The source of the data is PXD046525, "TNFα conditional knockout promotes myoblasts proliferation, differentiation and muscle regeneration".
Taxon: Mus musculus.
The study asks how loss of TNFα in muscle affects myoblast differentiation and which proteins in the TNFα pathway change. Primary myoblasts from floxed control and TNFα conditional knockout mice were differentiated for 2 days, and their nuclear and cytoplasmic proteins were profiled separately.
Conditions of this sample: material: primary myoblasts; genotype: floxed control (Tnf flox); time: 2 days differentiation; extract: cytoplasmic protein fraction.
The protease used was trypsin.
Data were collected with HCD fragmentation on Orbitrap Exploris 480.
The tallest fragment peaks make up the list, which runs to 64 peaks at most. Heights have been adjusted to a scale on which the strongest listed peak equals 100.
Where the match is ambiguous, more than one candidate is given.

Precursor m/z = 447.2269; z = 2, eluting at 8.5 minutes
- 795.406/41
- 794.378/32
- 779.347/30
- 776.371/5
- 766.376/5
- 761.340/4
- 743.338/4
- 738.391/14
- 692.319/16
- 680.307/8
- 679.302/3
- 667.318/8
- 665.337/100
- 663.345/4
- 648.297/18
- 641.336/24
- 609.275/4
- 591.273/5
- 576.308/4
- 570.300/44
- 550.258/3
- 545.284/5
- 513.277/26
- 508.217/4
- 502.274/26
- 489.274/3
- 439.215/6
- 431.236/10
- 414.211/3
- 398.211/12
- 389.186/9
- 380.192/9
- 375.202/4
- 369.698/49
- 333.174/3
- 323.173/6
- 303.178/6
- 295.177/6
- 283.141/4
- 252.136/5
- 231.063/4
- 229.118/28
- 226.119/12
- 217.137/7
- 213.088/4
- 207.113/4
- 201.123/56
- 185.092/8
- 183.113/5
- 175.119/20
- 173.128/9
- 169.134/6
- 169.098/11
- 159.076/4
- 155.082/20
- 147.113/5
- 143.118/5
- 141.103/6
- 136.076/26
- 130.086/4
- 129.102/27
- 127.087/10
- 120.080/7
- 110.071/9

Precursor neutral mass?
Mass (neutral) 892.439 Da, computed as (m/z − 1.00728) × 2.

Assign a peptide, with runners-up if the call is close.
VEYAQQR - 99%

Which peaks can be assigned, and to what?
- imm Y, 136.076
- y1, 175.119
- a2, 201.123
- b2, 229.118
- y2, 303.178
- y5++, 333.174
- y3-NH3, 414.211
- y3, 431.236
- y4, 502.274
- b5, 591.273
- y5, 665.337
- y6-H2O, 776.371
- y6, 794.378

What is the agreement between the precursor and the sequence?
theoretical_mz=447.2274; error=-1.2 ppm.

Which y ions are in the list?
y1, y2, y3, y4, y5 and y6.

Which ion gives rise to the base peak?
That's y5 at m/z 665.337, in other words the last 5 residues (YAQQR), charge 1+.